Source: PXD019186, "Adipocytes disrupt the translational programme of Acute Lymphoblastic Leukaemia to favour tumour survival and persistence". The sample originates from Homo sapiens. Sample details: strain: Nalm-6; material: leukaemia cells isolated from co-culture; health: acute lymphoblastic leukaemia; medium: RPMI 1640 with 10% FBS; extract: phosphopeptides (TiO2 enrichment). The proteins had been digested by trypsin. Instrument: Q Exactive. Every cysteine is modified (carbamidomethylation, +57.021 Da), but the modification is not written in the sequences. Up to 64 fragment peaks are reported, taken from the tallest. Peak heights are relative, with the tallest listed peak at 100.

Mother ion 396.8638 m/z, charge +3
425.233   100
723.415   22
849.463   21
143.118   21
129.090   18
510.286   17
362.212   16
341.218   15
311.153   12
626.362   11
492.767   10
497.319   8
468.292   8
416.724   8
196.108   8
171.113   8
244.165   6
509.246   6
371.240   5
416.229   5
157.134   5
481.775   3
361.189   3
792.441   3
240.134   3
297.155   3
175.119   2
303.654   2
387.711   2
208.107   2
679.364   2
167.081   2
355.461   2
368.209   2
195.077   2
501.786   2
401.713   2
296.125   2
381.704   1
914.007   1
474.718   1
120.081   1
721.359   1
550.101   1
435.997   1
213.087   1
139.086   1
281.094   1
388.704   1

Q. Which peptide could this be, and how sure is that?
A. AGLGS(ph)PERPPK, probability 99%

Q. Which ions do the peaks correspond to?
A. 171.113: y3²⁺; 244.165: y2; 341.218: y3; 362.212: y6²⁺; 425.233: y8-H3PO4²⁺; 481.775: y9-H3PO4²⁺; 497.319: y4; 510.286: y10-H3PO4²⁺; 626.362: y5; 723.415: y6; 792.441: y7-H3PO4; 849.463: y8-H3PO4